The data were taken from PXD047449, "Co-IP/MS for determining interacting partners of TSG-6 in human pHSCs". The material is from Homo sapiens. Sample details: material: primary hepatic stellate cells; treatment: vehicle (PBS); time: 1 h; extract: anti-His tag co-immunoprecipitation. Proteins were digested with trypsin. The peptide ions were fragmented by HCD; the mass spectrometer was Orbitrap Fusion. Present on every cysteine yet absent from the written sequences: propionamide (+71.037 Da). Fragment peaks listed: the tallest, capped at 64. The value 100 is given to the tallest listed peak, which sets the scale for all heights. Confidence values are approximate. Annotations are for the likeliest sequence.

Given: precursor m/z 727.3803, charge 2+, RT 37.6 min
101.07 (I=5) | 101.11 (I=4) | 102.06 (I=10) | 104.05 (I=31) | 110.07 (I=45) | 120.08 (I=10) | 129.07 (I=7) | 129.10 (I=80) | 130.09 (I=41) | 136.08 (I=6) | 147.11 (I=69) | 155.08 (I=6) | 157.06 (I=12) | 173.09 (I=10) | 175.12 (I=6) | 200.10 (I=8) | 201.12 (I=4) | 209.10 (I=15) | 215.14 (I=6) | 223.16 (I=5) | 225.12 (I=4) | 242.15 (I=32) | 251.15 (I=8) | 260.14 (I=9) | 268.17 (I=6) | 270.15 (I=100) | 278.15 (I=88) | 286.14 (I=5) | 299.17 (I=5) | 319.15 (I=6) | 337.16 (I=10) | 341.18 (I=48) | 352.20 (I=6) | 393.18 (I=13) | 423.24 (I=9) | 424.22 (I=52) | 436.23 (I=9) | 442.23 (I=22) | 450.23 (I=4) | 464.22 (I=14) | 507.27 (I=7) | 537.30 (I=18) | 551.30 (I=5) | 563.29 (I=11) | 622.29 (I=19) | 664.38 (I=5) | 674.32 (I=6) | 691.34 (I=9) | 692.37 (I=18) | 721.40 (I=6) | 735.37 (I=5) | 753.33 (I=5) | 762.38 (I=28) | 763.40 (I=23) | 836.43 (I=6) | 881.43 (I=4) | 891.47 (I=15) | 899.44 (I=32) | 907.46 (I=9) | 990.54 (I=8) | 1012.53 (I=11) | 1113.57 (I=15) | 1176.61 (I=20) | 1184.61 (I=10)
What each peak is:
- y1, 147.11
- y2, 278.15
- y3, 393.18
- y4, 464.22
- y5, 563.29
- y6, 691.34
- y7, 762.38
- y8, 899.44
- y8²⁺, 450.23
- y9, 1012.53
- y10, 1113.57
- y11, 1184.61
- b1, 157.06
- b2, 270.15
- b3, 341.18
- b4, 442.23
- b6, 692.37
- b8, 891.47
- b9, 990.54
- b11, 1176.61
- y1-H2O, 129.10
- y1-NH3, 130.09
- y2-H2O, 260.14
- y6-NH3, 674.32
- y8-H2O, 881.43
- b4-H2O, 424.22
- b5-H2O, 537.30
- a1, 129.07
- a2, 242.15
- a6, 664.38
- internal AT-H2O, 155.08
- internal AT, 173.09
- internal AQ, 200.10
- internal HA, 209.10
- internal TL, 215.14
- internal LH-CO, 223.16
- internal LH, 251.15
- internal VAD, 286.14
- internal AQV, 299.17
- internal HAQ, 337.16
- internal TLH, 352.20
- internal ATLH, 423.24
- internal HAQV, 436.23
- imm. Q, 101.07
- imm. K, 101.11
- imm. M, 104.05
- imm. H, 110.07
Peptide: (fo)-QIATLHAQVADMK
Confidence: good, 90%
Mods: formylation on the N-terminus
Formula: C62H104N18O20S
Calculated mass: 1452.7395 Da
Bonds covered: 12 of 12
Species: Homo sapiens
Observed mass: 1452.746 Da